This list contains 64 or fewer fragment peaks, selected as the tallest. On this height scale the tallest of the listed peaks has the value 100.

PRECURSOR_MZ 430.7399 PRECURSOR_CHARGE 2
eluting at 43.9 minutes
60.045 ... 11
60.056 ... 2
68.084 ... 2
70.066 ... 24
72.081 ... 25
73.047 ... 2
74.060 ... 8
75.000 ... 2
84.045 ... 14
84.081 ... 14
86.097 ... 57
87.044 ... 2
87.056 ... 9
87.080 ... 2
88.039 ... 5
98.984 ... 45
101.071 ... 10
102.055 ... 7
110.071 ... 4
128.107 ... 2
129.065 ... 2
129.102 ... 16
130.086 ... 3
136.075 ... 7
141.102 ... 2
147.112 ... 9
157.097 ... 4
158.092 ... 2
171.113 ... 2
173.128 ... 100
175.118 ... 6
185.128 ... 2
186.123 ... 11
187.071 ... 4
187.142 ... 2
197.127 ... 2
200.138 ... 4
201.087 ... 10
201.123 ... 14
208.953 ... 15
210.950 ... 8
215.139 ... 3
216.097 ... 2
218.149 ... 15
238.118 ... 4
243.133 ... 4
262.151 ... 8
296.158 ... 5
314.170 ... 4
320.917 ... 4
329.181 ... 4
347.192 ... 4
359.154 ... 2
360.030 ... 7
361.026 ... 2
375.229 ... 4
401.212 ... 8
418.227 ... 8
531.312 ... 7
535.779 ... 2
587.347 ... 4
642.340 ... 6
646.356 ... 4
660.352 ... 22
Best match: SIELAEAK, probability 0.99
Modified residues: none; Chemical formula: C37H65N9O14; Calculated mass: 859.4651 Da; Error: +0.2 ppm; Cleavages seen: 6 of 7; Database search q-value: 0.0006; Observed mass: 859.465 Da
Fragment annotation: 173.128 (a2), 86.097 (imm L/I), 660.352 (y6), 129.102 (y1-H2O), 218.149 (y2), 201.123 (b2), 84.045 (imm E-H2O), 84.081 (imm K-NH3), 60.045 (a1), 201.087 (int AE), 147.112 (y1), 418.227 (y4), 531.312 (y5), 102.055 (imm E), 642.340 (y6-H2O), 296.158 (int ELA-H2O), 243.133 (int IE), 200.138 (y2-H2O), 329.181 (y3-H2O), 347.192 (y3), 314.170 (int ELA), 130.086 (y1-NH3), 215.139 (int IE-CO), 185.128 (int LA)

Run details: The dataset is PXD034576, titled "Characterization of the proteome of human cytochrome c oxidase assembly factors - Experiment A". Sample from Homo sapiens. Affinity purification of the copper chaperones COX11, COX19 and PET191 from HEK293T cells, followed by LC-MS/MS, to identify their interacting proteins in cytochrome c oxidase assembly. A rabbit IgG immunoprecipitation serves as the negative control. Experimental condition: strain: HEK293T; material: cultured kidney cells. The peptides come from proteins digested with trypsin. For these measurements the instrument was LTQ Orbitrap.